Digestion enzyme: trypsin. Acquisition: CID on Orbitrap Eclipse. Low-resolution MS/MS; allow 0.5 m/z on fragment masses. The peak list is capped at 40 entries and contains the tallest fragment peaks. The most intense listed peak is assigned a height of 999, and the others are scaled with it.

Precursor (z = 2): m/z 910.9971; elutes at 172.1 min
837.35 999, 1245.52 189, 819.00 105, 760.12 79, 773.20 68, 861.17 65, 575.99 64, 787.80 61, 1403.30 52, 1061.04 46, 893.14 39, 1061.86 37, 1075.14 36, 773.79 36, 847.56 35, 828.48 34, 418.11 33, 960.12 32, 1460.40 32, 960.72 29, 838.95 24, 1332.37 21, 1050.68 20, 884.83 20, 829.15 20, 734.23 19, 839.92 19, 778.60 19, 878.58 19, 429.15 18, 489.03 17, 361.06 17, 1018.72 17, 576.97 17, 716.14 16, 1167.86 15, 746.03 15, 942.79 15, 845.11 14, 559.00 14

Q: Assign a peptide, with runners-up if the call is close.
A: [TMTpro]-IGATLSIDGLSQNVE
Confidence in the match: firm

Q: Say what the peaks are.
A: {"418.11": "b1", "489.03": "y4", "575.99": "y5", "576.97": "y5 13C", "760.12": "b5", "861.17": "y8", "960.12": "b7", "1061.04": "y10", "1061.86": "y10 13C", "1075.14": "b8", "1245.52": "b10", "1332.37": "b11", "1403.30": "y14", "1460.40": "b12"}

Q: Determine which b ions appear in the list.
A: b1, b5, b7, b8, b10, b11 and b12.